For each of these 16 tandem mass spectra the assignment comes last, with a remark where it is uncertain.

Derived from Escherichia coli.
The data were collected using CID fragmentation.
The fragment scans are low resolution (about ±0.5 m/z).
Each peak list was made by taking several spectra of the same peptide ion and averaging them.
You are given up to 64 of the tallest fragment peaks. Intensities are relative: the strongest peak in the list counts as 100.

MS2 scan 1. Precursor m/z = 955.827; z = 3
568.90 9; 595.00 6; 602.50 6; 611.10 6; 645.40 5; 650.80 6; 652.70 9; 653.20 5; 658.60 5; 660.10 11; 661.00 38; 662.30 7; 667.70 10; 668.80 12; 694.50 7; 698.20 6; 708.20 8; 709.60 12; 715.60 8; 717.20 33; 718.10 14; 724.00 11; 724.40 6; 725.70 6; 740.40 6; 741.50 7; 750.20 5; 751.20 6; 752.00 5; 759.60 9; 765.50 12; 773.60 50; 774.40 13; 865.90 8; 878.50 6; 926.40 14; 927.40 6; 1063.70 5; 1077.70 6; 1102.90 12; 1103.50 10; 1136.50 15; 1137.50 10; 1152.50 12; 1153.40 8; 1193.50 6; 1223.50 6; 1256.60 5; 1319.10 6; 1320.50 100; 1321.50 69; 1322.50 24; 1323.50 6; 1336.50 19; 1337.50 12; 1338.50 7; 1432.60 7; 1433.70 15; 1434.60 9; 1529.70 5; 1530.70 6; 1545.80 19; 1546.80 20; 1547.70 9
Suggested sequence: VQQM[Oxidation]IHPGVEALLLPSPISVEMSAM[Oxidation]R
Probability: 55%
Other candidates: VQQM[Oxidation]IHPGVEALLLPSPISVEM[Oxidation]SAMR, probability 35%
Positional isomers that this scan does not fully resolve.
Marked peaks (best match):
| m/z | ion |
|---|---|
| 611.10 | y5 |
| 717.20 | b13^2+ or y13^2+ |
| 740.40 | y6 |
| 773.60 | b14^2+ |
| 926.40 | y8 |
| 927.40 | y8 isotope |
| 1063.70 | b20^2+ |
| 1136.50 | y10 |
| 1137.50 | y10 isotope |
| 1223.50 | y11 |
| 1320.50 | y12 |
| 1321.50 | y12 isotope |
| 1432.60 | b13 |
| 1433.70 | y13 |
| 1434.60 | y13 isotope |
| 1529.70 | y14-17 |
| 1545.80 | b14 |
| 1546.80 | y14 |
| 1547.70 | y14 isotope |

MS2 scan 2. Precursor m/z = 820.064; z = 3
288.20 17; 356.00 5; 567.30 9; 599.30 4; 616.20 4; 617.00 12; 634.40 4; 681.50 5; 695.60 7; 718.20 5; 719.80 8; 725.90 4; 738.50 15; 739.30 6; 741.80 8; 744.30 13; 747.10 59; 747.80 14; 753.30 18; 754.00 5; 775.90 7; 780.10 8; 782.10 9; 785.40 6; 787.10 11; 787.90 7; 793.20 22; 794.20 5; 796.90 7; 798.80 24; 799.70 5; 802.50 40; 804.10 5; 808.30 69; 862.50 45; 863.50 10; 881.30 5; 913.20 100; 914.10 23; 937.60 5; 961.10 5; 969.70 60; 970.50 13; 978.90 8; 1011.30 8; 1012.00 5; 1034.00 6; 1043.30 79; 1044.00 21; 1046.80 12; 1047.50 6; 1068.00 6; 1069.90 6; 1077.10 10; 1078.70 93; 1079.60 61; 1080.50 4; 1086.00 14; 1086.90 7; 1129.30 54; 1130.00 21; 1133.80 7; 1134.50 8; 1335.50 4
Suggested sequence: NSTAM[Oxidation]LTTFNEVNM[Oxidation]KPIMDLR
Probability: 95%
Other candidates: NSTAM[Oxidation]LTTFNEVNMKPIM[Oxidation]DLR, probability 5%
Positional isomers that this scan does not fully resolve.
PTMs: oxidation on M5 and oxidation on M14; Chemical formula: C103H172N28O35S3; Theoretical neutral mass: 2457.1702 Da; Residues the ladder does not order: T8-F9, N13-K15, P16-D19, L20-R21
Marked peaks (best match):
| m/z | ion |
|---|---|
| 288.20 | y2 |
| 567.30 | y9^2+ |
| 616.20 | b6-18 |
| 617.00 | y10^2+ |
| 634.40 | b6 |
| 681.50 | y11^2+ |
| 738.50 | y12^2+ |
| 744.30 | y6 |
| 753.30 | y19^3+ |
| 782.10 | y20^3+ |
| 862.50 | y14^2+ |
| 913.20 | y15^2+ |
| 969.70 | y16^2+ |
| 1034.00 | y17-18^2+ |
| 1043.30 | y17^2+ |
| 1077.10 | b19-18^2+ |
| 1078.70 | y18^2+ |
| 1086.00 | b19^2+ |
| 1129.30 | y19^2+ |

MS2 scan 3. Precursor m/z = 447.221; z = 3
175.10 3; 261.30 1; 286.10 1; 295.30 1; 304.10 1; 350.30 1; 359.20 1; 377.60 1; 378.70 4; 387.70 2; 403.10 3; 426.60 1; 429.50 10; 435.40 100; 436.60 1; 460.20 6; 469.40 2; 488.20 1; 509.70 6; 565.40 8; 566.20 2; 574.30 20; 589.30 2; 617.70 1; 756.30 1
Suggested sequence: SSEVYGQTNIGGK
Probability: 99%
PTMs: none; Chemical formula: C56H90N16O22; Theoretical neutral mass: 1338.6416 Da; Residues the ladder does not order: E3-V4, Y5-K13
Marked peaks:
| m/z | ion |
|---|---|
| 175.10 | b2 |
| 378.70 | y8-18^2+ |
| 403.10 | b4 |
| 460.20 | y9-18^2+ |
| 509.70 | y10-18^2+ |
| 574.30 | y11-18^2+ |

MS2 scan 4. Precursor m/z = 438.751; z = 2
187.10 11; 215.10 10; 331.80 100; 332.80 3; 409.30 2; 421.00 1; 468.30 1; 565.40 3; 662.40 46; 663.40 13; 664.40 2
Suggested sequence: TLPGVFSR
Probability: 90%
PTMs: none; Chemical formula: C40H65N11O11; Theoretical neutral mass: 875.4865 Da; Residues the ladder does not order: T1-L2, G4-V5, F6-R8
Marked peaks:
| m/z | ion |
|---|---|
| 187.10 | a2 |
| 215.10 | b2 |
| 331.80 | y6^2+ |
| 409.30 | y3 |
| 468.30 | b5 |
| 565.40 | y5 |
| 662.40 | y6 |
| 663.40 | y6 isotope |

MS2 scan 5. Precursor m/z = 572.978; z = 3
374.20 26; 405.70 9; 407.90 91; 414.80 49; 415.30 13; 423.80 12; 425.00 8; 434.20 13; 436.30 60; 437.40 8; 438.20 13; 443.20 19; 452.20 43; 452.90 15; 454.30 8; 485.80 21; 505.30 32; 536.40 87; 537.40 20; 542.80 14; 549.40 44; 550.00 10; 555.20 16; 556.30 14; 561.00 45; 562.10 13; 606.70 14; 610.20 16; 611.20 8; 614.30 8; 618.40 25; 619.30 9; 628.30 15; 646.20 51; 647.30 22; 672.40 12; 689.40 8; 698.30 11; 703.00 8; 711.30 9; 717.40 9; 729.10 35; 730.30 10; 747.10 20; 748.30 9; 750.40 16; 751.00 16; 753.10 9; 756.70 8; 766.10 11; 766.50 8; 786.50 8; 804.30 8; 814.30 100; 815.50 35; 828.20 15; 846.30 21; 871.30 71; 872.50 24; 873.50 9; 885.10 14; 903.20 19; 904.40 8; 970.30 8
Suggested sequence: VSSSEGVTVGPVLMGVAK
Probability: 99%
PTMs: none; Chemical formula: C74H129N19O25S; Theoretical neutral mass: 1715.9128 Da; Residues the ladder does not order: V1-S2, S3-E5, G6-V7, G15-V16, A17-K18
Marked peaks:
| m/z | ion |
|---|---|
| 374.20 | y4 |
| 407.90 | y8^2+ |
| 414.80 | b9-18^2+ |
| 423.80 | b9^2+ |
| 436.30 | y9^2+ |
| 452.20 | b10^2+ |
| 485.80 | y10^2+ |
| 505.30 | y5 |
| 536.40 | y11^2+ |
| 606.70 | b13^2+ |
| 614.30 | y13^2+ |
| 618.40 | y6 |
| 619.30 | y6 isotope |
| 646.20 | b7 |
| 647.30 | b7 isotope |
| 672.40 | b14^2+ |
| 717.40 | y7 |
| 747.10 | b8 |
| 750.40 | b16^2+ |
| 756.70 | y16-18^2+ |
| 766.10 | y16^2+ |
| 814.30 | y8 |
| 846.30 | b9 |
| 871.30 | y9 |
| 903.20 | b10 |
| 970.30 | y10 |

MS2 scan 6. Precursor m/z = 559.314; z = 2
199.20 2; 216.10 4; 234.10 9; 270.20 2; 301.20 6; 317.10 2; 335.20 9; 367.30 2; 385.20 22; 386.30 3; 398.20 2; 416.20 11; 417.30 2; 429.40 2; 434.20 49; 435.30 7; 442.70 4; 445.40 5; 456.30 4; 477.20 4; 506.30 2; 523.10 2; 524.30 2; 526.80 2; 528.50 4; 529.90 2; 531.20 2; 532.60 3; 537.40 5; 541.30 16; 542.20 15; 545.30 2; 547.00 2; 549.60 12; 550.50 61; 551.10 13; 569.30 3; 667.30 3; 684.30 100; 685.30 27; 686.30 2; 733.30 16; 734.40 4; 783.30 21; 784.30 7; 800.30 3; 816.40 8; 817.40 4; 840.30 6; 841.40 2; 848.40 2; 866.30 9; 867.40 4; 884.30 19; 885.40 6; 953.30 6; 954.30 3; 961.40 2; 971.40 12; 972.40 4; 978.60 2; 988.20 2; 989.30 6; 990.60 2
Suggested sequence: RIDAIDVTSK
Probability: 99%
PTMs: none; Chemical formula: C47H84N14O17; Theoretical neutral mass: 1116.6139 Da; Residues the ladder does not order: none
Marked peaks:
| m/z | ion |
|---|---|
| 216.10 | y2-18 |
| 234.10 | y2 |
| 317.10 | y3-18 |
| 335.20 | y3 |
| 385.20 | b3 |
| 386.30 | b3 isotope |
| 416.20 | y4-18 |
| 434.20 | y4 |
| 435.30 | y4 isotope |
| 456.30 | b4 |
| 541.30 | a5 |
| 550.50 | precursor-18^2+ |
| 569.30 | b5 |
| 667.30 | b6-17 |
| 684.30 | b6 |
| 685.30 | b6 isotope |
| 733.30 | y7 |
| 734.40 | y7 isotope |
| 783.30 | b7 |
| 784.30 | b7 isotope |
| 848.40 | y8 |
| 866.30 | b8-18 |
| 884.30 | b8 |
| 885.40 | b8 isotope |
| 953.30 | b9-18 |
| 961.40 | y9 |
| 971.40 | b9 |
| 972.40 | b9 isotope |

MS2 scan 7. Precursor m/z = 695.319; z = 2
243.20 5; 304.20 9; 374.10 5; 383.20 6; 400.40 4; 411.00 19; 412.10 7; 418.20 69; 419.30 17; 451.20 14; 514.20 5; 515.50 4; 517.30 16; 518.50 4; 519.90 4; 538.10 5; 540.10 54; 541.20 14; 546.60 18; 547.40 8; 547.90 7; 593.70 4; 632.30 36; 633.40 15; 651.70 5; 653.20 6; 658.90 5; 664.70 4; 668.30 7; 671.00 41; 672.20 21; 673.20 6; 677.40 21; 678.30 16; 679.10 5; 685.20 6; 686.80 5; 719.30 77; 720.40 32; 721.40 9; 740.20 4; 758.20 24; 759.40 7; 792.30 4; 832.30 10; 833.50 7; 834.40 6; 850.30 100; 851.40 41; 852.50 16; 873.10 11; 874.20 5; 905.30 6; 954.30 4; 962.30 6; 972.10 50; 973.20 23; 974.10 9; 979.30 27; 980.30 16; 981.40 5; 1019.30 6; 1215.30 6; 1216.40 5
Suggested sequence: Q[Gln->pyro-Glu]SVLEMSDVNER
Probability: 99%
PTMs: cyclisation to pyroglutamate on Q1; Chemical formula: C56H92N16O23S; Theoretical neutral mass: 1388.6242 Da; Residues the ladder does not order: Q1-V3
Marked peaks:
| m/z | ion |
|---|---|
| 304.20 | y2 |
| 383.20 | a4 |
| 411.00 | b4 |
| 412.10 | b4 isotope |
| 418.20 | y3 |
| 419.30 | y3 isotope |
| 517.30 | y4 |
| 540.10 | b5 |
| 541.20 | b5 isotope |
| 546.60 | y9^2+ |
| 632.30 | y5 |
| 633.40 | y5 isotope |
| 653.20 | b6-18 |
| 671.00 | b6 |
| 719.30 | y6 |
| 720.40 | y6 isotope |
| 740.20 | b7-18 |
| 758.20 | b7 |
| 832.30 | y7-18 |
| 850.30 | y7 |
| 851.40 | y7 isotope |
| 873.10 | b8 |
| 874.20 | b8 isotope |
| 954.30 | b9-18 |
| 962.30 | y8-17 |
| 972.10 | b9 |
| 973.20 | b9 isotope |
| 979.30 | y8 |
| 980.30 | y8 isotope |
| 1215.30 | b11 |
| 1216.40 | b11 isotope |

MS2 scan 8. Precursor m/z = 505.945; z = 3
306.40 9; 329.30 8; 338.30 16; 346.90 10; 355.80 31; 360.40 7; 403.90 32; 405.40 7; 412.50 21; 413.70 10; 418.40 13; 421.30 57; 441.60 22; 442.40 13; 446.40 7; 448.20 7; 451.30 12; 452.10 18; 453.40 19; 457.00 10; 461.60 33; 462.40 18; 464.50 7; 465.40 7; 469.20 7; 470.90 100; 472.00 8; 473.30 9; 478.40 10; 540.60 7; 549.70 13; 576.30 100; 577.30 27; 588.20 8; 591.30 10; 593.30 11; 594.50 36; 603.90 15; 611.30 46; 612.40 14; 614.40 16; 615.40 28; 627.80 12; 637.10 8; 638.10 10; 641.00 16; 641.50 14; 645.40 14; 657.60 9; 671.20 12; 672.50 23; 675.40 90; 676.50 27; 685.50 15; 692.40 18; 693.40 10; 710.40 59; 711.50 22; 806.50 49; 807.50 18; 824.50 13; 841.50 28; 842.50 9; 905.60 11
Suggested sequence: QVTPGQVMVASTVAK
Probability: 90%
PTMs: none; Chemical formula: C65H114N18O21S; Theoretical neutral mass: 1514.8127 Da; Residues the ladder does not order: Q1-T3, P4-Q6, A10-S11, T12-K15
Marked peaks:
| m/z | ion |
|---|---|
| 338.30 | y7^2+ |
| 355.80 | b7^2+ |
| 403.90 | y8^2+ |
| 418.40 | y4 |
| 421.30 | b8^2+ |
| 453.40 | y9^2+ |
| 470.90 | b9^2+ |
| 549.70 | b11^2+ |
| 576.30 | y6 |
| 577.30 | y6 isotope |
| 593.30 | b6-18 |
| 594.50 | y12^2+ |
| 611.30 | b6 |
| 612.40 | b6 isotope |
| 641.00 | b13-18^2+ |
| 675.40 | y7 |
| 676.50 | y7 isotope |
| 685.50 | b14^2+ or y14-18^2+ |
| 692.40 | b7-18 |
| 693.40 | b7-18 isotope |
| 710.40 | b7 |
| 711.50 | b7 isotope |
| 806.50 | y8 |
| 807.50 | y8 isotope |
| 841.50 | b8 |
| 842.50 | b8 isotope |
| 905.60 | y9 |

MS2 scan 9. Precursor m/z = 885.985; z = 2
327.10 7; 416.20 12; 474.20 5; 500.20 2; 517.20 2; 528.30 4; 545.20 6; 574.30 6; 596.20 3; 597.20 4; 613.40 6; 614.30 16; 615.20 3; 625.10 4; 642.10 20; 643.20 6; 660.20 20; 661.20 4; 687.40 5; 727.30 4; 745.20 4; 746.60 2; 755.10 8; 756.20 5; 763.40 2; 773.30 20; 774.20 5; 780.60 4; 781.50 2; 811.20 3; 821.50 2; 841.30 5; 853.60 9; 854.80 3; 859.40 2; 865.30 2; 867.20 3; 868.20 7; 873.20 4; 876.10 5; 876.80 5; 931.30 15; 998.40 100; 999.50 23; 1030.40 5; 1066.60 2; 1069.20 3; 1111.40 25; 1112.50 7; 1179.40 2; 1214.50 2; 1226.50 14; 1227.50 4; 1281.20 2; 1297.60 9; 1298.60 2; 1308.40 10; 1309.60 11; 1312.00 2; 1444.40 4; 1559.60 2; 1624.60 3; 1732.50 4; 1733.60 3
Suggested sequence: PNDFADIPTLLSGLVAK
Probability: 98%
PTMs: none; Chemical formula: C81H131N19O25; Theoretical neutral mass: 1769.9564 Da; Residues the ladder does not order: P1-N2, P8-L10, S12-K17
Marked peaks:
| m/z | ion |
|---|---|
| 327.10 | b3 |
| 474.20 | b4 |
| 517.20 | a5 |
| 528.30 | b5-17 |
| 545.20 | b5 |
| 574.30 | y6 |
| 614.30 | y12^2+ |
| 642.10 | b6-18 |
| 660.20 | b6 |
| 661.20 | b6 isotope |
| 687.40 | y7 |
| 745.20 | a7 |
| 773.30 | b7 |
| 774.20 | b7 isotope |
| 780.60 | y15^2+ |
| 998.40 | y10 |
| 999.50 | y10 isotope |
| 1066.60 | b10-18 |
| 1226.50 | y12 |
| 1227.50 | y12 isotope |
| 1297.60 | y13 |
| 1298.60 | y13 isotope |

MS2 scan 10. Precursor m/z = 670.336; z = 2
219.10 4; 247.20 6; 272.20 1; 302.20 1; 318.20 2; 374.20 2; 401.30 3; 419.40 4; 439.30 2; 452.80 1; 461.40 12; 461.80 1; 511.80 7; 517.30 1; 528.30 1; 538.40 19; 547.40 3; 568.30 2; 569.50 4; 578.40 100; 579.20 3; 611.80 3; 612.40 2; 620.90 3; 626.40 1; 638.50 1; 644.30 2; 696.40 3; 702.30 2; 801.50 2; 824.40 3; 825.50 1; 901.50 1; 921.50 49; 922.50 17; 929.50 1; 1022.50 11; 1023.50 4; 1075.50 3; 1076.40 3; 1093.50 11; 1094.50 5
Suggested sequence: VFATPQQEYTR
Probability: 99%
PTMs: none; Chemical formula: C60H90N16O19; Theoretical neutral mass: 1338.6568 Da; Residues the ladder does not order: Y9-R11
Marked peaks:
| m/z | ion |
|---|---|
| 219.10 | a2 |
| 247.20 | b2 |
| 318.20 | b3 |
| 401.30 | b4-18 |
| 419.40 | b4 |
| 461.40 | y7^2+ |
| 511.80 | y8^2+ |
| 538.40 | y9-18^2+ |
| 547.40 | y9^2+ |
| 568.30 | y4 |
| 611.80 | y10-18^2+ |
| 620.90 | y10^2+ |
| 644.30 | b6 |
| 696.40 | y5 |
| 824.40 | y6 |
| 825.50 | y6 isotope |
| 901.50 | b8 |
| 921.50 | y7 |
| 922.50 | y7 isotope |
| 1022.50 | y8 |
| 1023.50 | y8 isotope |
| 1075.50 | y9-18 |
| 1093.50 | y9 |
| 1094.50 | y9 isotope |

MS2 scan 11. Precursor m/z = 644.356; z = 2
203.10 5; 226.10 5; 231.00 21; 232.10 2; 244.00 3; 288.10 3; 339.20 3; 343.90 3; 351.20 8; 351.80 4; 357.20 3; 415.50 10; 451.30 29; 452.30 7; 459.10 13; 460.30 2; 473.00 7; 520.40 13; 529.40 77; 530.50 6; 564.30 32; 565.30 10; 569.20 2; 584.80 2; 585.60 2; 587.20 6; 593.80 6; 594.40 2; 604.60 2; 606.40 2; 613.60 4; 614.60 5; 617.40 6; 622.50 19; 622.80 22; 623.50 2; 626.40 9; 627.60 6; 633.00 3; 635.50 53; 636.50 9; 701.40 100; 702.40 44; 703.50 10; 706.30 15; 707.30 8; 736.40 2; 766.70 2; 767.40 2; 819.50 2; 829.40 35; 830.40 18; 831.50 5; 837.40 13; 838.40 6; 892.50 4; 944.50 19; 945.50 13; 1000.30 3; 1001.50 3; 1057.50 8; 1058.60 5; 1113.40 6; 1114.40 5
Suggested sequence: TEIDKHIYLR
Probability: 99%
PTMs: none; Chemical formula: C58H94N16O17; Theoretical neutral mass: 1286.6983 Da; Residues the ladder does not order: none
Marked peaks:
| m/z | ion |
|---|---|
| 203.10 | a2 |
| 231.00 | b2 |
| 288.10 | y2 |
| 351.20 | y5^2+ |
| 415.50 | y6^2+ |
| 451.30 | y3 |
| 452.30 | y3 isotope |
| 459.10 | b4 |
| 460.30 | b4 isotope |
| 520.40 | y8-18^2+ |
| 529.40 | y8^2+ |
| 564.30 | y4 |
| 565.30 | y4 isotope |
| 569.20 | b5-18 |
| 587.20 | b5 |
| 593.80 | y9^2+ |
| 635.50 | precursor-18^2+ |
| 701.40 | y5 |
| 702.40 | y5 isotope |
| 706.30 | b6-18 |
| 819.50 | b7-18 |
| 829.40 | y6 |
| 830.40 | y6 isotope |
| 837.40 | b7 |
| 838.40 | b7 isotope |
| 944.50 | y7 |
| 945.50 | y7 isotope |
| 1057.50 | y8 |
| 1058.60 | y8 isotope |
| 1113.40 | b9 |
| 1114.40 | b9 isotope |

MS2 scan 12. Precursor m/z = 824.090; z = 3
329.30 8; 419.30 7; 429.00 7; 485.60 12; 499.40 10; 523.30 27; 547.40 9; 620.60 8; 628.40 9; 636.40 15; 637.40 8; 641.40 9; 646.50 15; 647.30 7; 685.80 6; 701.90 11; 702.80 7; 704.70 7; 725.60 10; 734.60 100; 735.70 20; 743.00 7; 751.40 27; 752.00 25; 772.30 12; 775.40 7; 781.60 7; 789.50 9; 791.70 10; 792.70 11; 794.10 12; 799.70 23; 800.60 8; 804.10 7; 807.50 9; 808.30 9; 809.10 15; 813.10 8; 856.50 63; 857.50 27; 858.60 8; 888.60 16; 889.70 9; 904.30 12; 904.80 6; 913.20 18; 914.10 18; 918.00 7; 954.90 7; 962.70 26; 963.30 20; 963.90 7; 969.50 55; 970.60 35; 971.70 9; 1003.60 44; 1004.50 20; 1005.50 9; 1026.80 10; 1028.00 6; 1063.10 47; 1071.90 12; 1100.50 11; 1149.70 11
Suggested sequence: VGFDKVEIDPMGNVLGYIGHGPR
Probability: 99%
PTMs: none; Chemical formula: C111H172N30O32S; Theoretical neutral mass: 2469.2475 Da; Residues the ladder does not order: V1-G2, F3-D4, G12-N13, G16-Y17, G19-H20, G21-R23
Marked peaks:
| m/z | ion |
|---|---|
| 329.30 | y3 |
| 419.30 | b4 |
| 429.00 | y8^2+ |
| 523.30 | y5 |
| 547.40 | b5 |
| 620.60 | y12^2+ |
| 628.40 | b6-18 |
| 636.40 | y6 |
| 637.40 | y6 isotope |
| 646.50 | b6 |
| 685.80 | y13^2+ |
| 701.90 | b13^2+ |
| 734.60 | y14^2+ |
| 751.40 | b14^2+ |
| 772.30 | y21^3+ |
| 775.40 | b7 |
| 808.30 | b15^2+ |
| 856.50 | y8 |
| 857.50 | y8 isotope |
| 888.60 | b8 |
| 889.70 | b8 isotope |
| 913.20 | y17^2+ |
| 918.00 | b17^2+ |
| 962.70 | y18^2+ |
| 969.50 | y9 |
| 970.60 | y9 isotope |
| 1003.60 | b9 |
| 1004.50 | b9 isotope |
| 1026.80 | y19^2+ |
| 1071.90 | b20^2+ |
| 1100.50 | b10 or b21^2+ |

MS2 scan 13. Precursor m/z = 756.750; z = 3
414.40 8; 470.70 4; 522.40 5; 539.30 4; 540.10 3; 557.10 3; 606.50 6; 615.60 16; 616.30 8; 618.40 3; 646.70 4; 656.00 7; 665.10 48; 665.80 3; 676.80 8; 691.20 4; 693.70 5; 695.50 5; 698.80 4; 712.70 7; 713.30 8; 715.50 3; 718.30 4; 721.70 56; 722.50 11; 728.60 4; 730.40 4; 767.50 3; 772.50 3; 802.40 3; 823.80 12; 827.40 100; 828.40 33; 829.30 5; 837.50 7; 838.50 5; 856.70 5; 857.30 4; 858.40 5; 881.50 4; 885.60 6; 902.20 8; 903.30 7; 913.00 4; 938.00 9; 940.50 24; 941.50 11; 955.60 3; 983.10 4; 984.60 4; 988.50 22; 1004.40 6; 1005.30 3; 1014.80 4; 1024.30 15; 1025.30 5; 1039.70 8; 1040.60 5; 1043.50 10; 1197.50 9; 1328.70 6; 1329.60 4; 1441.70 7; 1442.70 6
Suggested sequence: QTLTIGSTQIWVLPNPSGLSR
Probability: 99%
PTMs: none; Chemical formula: C101H166N28O31; Theoretical neutral mass: 2267.2274 Da; Residues the ladder does not order: Q1-T4, I5-T8, Q9-I10, P16-R21
Marked peaks:
| m/z | ion |
|---|---|
| 414.40 | y8^2+ |
| 470.70 | y9^2+ |
| 522.40 | b10^2+ |
| 539.30 | b5-18 |
| 615.60 | b11^2+ |
| 616.30 | y6 |
| 665.10 | b12^2+ |
| 713.30 | y7-17 |
| 721.70 | b13^2+ |
| 730.40 | y7 |
| 802.40 | b8 |
| 827.40 | y8 |
| 828.40 | y8 isotope |
| 913.00 | y17^2+ |
| 940.50 | y9 |
| 941.50 | y9 isotope |
| 1039.70 | y10 |
| 1040.60 | y10 isotope |
| 1043.50 | b10 |
| 1328.70 | b12 |
| 1329.60 | b12 isotope |
| 1441.70 | b13 |
| 1442.70 | b13 isotope |

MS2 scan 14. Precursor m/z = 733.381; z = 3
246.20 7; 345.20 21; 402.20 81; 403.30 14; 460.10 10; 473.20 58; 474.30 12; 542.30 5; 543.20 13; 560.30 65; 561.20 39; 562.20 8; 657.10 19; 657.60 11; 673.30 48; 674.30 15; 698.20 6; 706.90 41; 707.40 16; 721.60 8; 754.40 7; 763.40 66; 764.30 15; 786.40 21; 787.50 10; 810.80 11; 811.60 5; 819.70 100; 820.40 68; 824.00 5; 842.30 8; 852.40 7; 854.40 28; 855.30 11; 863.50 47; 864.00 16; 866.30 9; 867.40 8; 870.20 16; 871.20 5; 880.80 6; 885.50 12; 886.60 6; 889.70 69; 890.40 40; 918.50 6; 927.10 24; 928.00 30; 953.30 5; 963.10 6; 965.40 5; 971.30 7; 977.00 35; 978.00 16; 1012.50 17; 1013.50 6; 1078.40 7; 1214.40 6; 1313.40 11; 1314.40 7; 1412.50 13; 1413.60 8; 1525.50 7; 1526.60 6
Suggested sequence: SGEDATPALEGADVVLISAGVAR
Probability: 99%
PTMs: none; Chemical formula: C93H156N26O35; Theoretical neutral mass: 2197.1226 Da; Residues the ladder does not order: S1-E3, D4-A5, T6-L9, G11-D13
Marked peaks:
| m/z | ion |
|---|---|
| 246.20 | y2 |
| 345.20 | y3 |
| 402.20 | y4 |
| 403.30 | y4 isotope |
| 460.10 | b5 |
| 473.20 | y5 |
| 474.30 | y5 isotope |
| 542.30 | y6-18 |
| 543.20 | b6-18 or y6-17 |
| 560.30 | y6 |
| 657.10 | b14^2+ |
| 673.30 | y7 |
| 674.30 | y7 isotope |
| 706.90 | b15^2+ |
| 754.40 | b16-18^2+ |
| 763.40 | b16^2+ |
| 786.40 | y8 |
| 787.50 | y8 isotope |
| 820.40 | b17^2+ |
| 842.30 | b9 |
| 854.40 | b18-18^2+ |
| 863.50 | b18^2+ |
| 870.20 | y18^2+ |
| 885.50 | y9 |
| 886.60 | y9 isotope |
| 918.50 | b20-18^2+ |
| 953.30 | b10-18 |
| 963.10 | y20^2+ |
| 971.30 | b10 |
| 977.00 | b21^2+ |
| 1012.50 | b22^2+ |
| 1214.40 | b13 |
| 1313.40 | b14 |
| 1314.40 | b14 isotope |
| 1412.50 | b15 |
| 1413.60 | b15 isotope |

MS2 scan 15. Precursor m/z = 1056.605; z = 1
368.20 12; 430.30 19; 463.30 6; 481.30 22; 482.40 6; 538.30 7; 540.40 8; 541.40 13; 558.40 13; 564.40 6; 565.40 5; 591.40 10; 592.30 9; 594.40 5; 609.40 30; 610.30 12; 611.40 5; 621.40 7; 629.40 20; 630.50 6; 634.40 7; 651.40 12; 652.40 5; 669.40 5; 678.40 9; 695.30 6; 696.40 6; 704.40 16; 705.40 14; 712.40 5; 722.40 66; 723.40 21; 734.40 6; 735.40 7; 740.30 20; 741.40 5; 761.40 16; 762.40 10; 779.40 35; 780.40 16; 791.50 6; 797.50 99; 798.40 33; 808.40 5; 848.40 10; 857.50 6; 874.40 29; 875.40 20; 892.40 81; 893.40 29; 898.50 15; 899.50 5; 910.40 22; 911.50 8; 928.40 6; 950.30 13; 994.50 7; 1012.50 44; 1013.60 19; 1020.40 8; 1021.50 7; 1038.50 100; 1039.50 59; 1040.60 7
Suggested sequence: TGTPAAQIGLK
Probability: 98%
PTMs: none; Chemical formula: C46H81N13O15; Theoretical neutral mass: 1055.5975 Da; Residues the ladder does not order: T1-G2, P4-A5, G9-L10
Marked peaks:
| m/z | ion |
|---|---|
| 430.30 | y4 |
| 481.30 | b6-18 |
| 482.40 | b6-18 isotope |
| 558.40 | y5 |
| 609.40 | b7-18 |
| 610.30 | b7-18 isotope |
| 629.40 | y6 |
| 630.50 | y6 isotope |
| 722.40 | b8-18 |
| 723.40 | b8-18 isotope |
| 740.30 | b8 |
| 741.40 | b8 isotope |
| 779.40 | b9-18 |
| 780.40 | b9-18 isotope |
| 797.50 | y8 |
| 798.40 | y8 isotope |
| 892.40 | b10-18 |
| 893.40 | b10-18 isotope |
| 898.50 | y9 |
| 899.50 | y9 isotope |
| 910.40 | b10 |
| 911.50 | b10 isotope |
| 1038.50 | precursor-18 |

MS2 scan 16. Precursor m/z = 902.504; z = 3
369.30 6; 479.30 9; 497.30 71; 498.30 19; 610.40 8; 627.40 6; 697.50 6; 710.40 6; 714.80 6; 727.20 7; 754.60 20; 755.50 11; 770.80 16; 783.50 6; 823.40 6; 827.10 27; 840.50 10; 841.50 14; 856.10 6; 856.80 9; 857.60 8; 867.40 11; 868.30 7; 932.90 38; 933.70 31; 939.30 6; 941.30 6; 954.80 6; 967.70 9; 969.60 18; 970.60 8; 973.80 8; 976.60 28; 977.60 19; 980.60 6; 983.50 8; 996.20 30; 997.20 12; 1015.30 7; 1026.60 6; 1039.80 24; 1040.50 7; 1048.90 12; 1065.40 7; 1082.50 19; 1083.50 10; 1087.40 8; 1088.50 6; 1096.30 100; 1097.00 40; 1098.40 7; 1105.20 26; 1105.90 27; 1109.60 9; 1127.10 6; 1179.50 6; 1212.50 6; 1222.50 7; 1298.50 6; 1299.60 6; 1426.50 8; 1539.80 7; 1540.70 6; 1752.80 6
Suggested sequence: QLEEQVLEIESGAILVISGSLPPGVK
Probability: 99%
PTMs: none; Chemical formula: C121H205N29O40; Theoretical neutral mass: 2704.4899 Da; Residues the ladder does not order: Q1-V6, E10-S11, G12-I14, V16-I17, P22-K26
Marked peaks:
| m/z | ion |
|---|---|
| 479.30 | y5-18 |
| 497.30 | y5 |
| 498.30 | y5 isotope |
| 697.50 | y7 |
| 710.40 | b6-17 |
| 727.20 | b6 |
| 754.60 | y8 |
| 755.50 | y8 isotope |
| 770.80 | b14^2+ |
| 827.10 | b15^2+ |
| 840.50 | b7 |
| 841.50 | y9 |
| 867.40 | b16-18^2+ |
| 932.90 | b17^2+ |
| 967.70 | b18-18^2+ |
| 969.60 | b8 |
| 970.60 | b8 isotope |
| 976.60 | b18^2+ |
| 996.20 | b19-18^2+ |
| 1039.80 | y21^2+ or b20-18^2+ |
| 1048.90 | b20^2+ |
| 1082.50 | b9 |
| 1083.50 | b9 isotope |
| 1096.30 | b21-18^2+ |
| 1105.20 | b21^2+ |
| 1298.50 | b11 |
| 1539.80 | b14 |
| 1540.70 | b14 isotope |